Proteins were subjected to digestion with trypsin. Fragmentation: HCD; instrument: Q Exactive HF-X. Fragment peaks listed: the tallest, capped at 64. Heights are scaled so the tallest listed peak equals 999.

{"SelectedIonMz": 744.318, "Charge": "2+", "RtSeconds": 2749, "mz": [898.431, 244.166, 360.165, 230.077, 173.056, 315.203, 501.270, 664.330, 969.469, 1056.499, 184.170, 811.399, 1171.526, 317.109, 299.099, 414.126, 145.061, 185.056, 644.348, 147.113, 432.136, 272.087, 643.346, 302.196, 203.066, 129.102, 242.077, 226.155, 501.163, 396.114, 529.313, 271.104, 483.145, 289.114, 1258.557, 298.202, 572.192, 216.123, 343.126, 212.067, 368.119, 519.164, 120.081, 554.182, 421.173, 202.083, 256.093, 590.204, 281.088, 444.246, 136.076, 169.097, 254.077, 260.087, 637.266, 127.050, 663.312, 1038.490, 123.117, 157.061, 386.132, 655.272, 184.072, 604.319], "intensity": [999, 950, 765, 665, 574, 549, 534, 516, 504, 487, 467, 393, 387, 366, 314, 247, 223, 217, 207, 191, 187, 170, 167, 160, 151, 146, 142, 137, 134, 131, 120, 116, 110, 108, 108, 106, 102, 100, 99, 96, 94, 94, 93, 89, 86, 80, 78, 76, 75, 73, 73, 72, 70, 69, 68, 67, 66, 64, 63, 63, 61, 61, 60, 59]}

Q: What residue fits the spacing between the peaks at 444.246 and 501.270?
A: The residue matching the gap of 57.024 is glycine (G), residue mass 57.021.

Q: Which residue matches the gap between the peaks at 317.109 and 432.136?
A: The two peaks differ by 115.027; this matches aspartate (D), residue mass 115.027.

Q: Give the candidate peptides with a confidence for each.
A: DGGSDSASFYGEAPK (99%)

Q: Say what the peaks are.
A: 147.11 is y1, 244.17 is y2, 315.20 is y3, 444.25 is y4, 501.27 is y5, 664.33 is y6, 811.40 is y7, 898.43 is y8, 969.47 is y9, 1056.50 is y10, 1171.53 is y11, 1258.56 is y12, 173.06 is b2, 230.08 is b3, 317.11 is b4, 432.14 is b5, 519.16 is b6, 590.20 is b7, 129.10 is y1-H2O, 226.16 is y2-H2O, 1038.49 is y10-H2O, 212.07 is b3-H2O, 299.10 is b4-H2O, 414.13 is b5-H2O, 501.16 is b6-H2O, 572.19 is b7-H2O, 145.06 is a2, 202.08 is a3, 289.11 is a4, 169.10 is int. AP, 185.06 is int. SD-H2O, 203.07 is int. SD, 242.08 is int. GSD-H2O, 260.09 is int. GSD, 421.17 is int. YGEA, 120.08 is immonium F, 136.08 is immonium Y

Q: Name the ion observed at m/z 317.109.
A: m/z 317.109 represents b4, namely the first 4 residues (DGGS), charge 1+.

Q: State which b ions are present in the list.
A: b2, b3, b4, b5, b6 and b7.

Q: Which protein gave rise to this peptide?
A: Uncharacterized protein (Esi_0209_0036, D7FQW4), residues 46 to 60.

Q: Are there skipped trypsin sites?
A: The peptide contains none.